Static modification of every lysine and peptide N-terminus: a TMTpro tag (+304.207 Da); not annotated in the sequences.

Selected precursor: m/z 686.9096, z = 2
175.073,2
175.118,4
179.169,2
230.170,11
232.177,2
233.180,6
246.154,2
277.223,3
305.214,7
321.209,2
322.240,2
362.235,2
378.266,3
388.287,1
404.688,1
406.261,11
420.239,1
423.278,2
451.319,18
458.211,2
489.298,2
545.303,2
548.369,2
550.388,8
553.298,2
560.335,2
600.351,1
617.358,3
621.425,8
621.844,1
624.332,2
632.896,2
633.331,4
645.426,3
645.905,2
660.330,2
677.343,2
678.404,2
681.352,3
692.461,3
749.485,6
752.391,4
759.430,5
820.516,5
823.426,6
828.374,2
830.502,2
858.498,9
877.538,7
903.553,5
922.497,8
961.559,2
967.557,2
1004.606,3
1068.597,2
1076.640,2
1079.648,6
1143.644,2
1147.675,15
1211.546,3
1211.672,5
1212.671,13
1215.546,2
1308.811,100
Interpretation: TM(+15.99)AGAAVK
Reliability: secure
Mods: oxidation on M2; Calculated mass: 1371.8041 Da; Error: +0.4 ppm; Backbone bonds with an ion: 7 of 7; Stretches of unproven order: none
Assigned peaks:
  305.21 tag ion
  378.27 a1
  406.26 b1
  451.32 y1
  489.30 b2-CH4SO
  550.39 y2
  553.30 b2
  560.34 b3-CH4SO
  617.36 b4-CH4SO
  621.43 y3
  624.33 b3
  681.35 b4
  692.46 y4
  749.49 y5
  752.39 b5
  759.43 b6-CH4SO
  820.52 y6
  823.43 b6
  858.50 b7-CH4SO
  903.55 y7-CH4SO
  922.50 b7
  967.56 y7

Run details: Biological source: Mus musculus. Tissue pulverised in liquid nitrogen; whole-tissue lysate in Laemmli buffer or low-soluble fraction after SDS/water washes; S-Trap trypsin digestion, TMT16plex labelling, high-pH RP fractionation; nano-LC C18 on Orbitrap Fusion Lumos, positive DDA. Recorded for this sample: strain: C57BL/6J; genotype: wild type; mixed in run: ages 6, 15, 24 and 30 months. Protein digestion was performed with trypsin. Mass spectrometer used: Orbitrap Fusion Lumos.